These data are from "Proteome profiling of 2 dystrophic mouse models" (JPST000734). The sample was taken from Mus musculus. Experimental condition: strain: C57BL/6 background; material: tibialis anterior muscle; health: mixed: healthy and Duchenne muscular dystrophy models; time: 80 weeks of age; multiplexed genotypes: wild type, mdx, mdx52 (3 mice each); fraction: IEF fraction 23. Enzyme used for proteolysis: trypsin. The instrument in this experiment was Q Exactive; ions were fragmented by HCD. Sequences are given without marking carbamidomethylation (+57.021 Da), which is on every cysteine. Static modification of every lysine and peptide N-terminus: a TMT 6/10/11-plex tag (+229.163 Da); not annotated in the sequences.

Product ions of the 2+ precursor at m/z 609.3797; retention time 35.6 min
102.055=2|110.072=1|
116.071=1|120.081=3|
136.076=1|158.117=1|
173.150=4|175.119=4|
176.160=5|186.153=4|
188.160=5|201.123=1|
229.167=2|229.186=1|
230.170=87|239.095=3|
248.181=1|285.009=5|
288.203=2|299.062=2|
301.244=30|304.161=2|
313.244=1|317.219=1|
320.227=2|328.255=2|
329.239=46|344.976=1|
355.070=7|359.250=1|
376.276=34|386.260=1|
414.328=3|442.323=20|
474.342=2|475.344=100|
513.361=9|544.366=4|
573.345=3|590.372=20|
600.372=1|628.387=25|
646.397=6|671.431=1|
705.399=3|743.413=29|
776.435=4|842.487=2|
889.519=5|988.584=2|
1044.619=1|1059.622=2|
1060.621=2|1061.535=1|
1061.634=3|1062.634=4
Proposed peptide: VIADN(deam)VK
Confidence in the match: 0.99
Backbone bonds with an ion: 6 of 6
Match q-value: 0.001
Organism: Mus musculus
Neutral mass: 1216.745 Da
Ions assigned:
* 475.344 = y_2
* 230.170 = cleaved tag
* 329.239 = b_1
* 376.276 = y_1
* 301.244 = a_1
* 743.413 = b_5
* 628.387 = b_4
* 590.372 = y_3
* 442.323 = b_2
* 513.361 = b_3
* 889.519 = y_6
* 776.435 = y_5
* 705.399 = y_4
* 414.328 = a_2
* 573.345 = y_3-NH3
* 842.487 = b_6
* 600.372 = precursor-H2O(2+)
* 359.250 = y_1-NH3